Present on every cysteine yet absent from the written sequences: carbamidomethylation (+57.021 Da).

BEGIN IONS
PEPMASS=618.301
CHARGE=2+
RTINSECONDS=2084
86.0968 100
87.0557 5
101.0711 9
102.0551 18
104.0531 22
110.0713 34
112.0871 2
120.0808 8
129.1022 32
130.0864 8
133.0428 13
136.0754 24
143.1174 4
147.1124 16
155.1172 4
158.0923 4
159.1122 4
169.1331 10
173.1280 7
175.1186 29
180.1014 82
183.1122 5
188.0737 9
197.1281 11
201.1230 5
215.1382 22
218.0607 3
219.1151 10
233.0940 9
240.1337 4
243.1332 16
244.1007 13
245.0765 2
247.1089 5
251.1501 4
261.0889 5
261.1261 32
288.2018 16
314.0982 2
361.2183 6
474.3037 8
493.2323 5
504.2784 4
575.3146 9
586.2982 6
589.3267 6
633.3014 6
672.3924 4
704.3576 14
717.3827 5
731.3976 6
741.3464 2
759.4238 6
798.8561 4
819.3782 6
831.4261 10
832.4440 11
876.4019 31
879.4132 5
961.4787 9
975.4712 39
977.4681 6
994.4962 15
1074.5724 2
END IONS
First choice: LM[+15.9949]VGDEASELR
Estimated confidence: secure
Modifications: oxidation on M2; Molecular formula: C50H86N14O20S; Monoisotopic mass: 1234.5864 Da; Protein match: Actin-related protein 2 (ACTR2, P61160); Protein positions: 55-65; Precursor neutral mass: 1234.587 Da; Residues the ladder does not order: L1-M2, S8-E9
Assignments:
imm(L/I)	86.10
y9	975.47
b2	261.13
y8	876.40
y1	175.12
imm(M)	104.05
imm(E)	102.06
y2	288.20
y6	704.36
b2-CH4SO	197.13
y5	575.31
precursor-CH4SO++	586.30
y7	819.38
y4	504.28
y1-NH3	158.09
imm(R-NH3)	112.09

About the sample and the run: The sample was obtained from Homo sapiens. Sample details: clinical group: rheumatoid arthritis; material: CD14+ monocytes; treatment: tocilizumab; time: 4 months; method: LC-MS/MS Q Exactive. Fragmentation used: HCD.